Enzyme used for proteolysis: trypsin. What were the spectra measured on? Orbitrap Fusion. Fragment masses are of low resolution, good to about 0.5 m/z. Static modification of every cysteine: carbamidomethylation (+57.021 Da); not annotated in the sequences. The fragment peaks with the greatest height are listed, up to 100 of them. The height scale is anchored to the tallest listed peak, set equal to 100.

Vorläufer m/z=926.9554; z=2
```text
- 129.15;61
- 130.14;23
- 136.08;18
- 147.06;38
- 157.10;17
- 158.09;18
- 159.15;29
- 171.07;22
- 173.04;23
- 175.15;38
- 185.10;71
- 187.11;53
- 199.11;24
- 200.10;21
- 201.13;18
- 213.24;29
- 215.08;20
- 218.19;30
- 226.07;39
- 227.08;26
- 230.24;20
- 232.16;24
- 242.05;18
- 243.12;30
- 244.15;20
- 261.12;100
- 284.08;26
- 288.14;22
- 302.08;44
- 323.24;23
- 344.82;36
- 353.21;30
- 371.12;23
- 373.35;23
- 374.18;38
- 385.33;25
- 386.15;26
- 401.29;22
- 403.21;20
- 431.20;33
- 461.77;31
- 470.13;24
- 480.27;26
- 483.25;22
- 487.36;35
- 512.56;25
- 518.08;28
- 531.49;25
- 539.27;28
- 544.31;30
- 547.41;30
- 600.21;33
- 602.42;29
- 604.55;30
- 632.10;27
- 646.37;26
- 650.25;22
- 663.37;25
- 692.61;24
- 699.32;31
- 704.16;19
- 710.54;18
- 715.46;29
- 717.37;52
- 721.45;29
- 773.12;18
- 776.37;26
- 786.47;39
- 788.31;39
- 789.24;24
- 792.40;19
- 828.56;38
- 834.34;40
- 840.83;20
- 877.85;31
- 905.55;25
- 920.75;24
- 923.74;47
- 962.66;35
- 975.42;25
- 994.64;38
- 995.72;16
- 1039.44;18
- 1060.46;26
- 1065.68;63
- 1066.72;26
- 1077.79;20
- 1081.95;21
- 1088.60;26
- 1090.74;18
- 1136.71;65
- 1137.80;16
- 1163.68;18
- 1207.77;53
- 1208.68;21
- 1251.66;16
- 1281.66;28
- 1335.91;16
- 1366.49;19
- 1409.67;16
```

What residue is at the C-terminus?
The residue is lysine (K).

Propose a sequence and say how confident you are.
1) DGETDGAAAAAHALDLINK - 0.99

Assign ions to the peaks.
[(147.06, "y(1)"), (261.12, "y(2)"), (374.18, "y(3)"), (487.36, "y(4)"), (602.42, "y(5)"), (715.46, "y(6)"), (786.47, "y(7)"), (923.74, "y(8)"), (994.64, "y(9)"), (1065.68, "y(10)"), (1136.71, "y(11)"), (1207.77, "y(12)"), (604.55, "y(12)^2"), (1335.91, "y(14)"), (173.04, "b(2)"), (302.08, "b(3)"), (403.21, "b(4)"), (518.08, "b(5)"), (646.37, "b(7)"), (717.37, "b(8)"), (788.31, "b(9)"), (1251.66, "b(14)"), (1366.49, "b(15)"), (129.15, "y(1)-H2O"), (243.12, "y(2)-H2O"), (905.55, "y(8)-H2O"), (284.08, "b(3)-H2O"), (699.32, "b(8)-H2O"), (789.24, "b(9) 13C"), (995.72, "y(9) 13C"), (1066.72, "y(10) 13C"), (1137.80, "y(11) 13C"), (1208.68, "y(12) 13C")]

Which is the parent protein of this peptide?
4-aminobutyrate aminotransferase (gabT, I7FWM6), residues 199 to 217.

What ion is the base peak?
Identity of m/z 261.12: y(2) - the last 2 residues (NK), charge 1+.

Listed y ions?
y1, y2, y3, y4, y5, y6, y7, y8, y9, y10, y11, y12 and y14.

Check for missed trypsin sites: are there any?
The peptide contains none.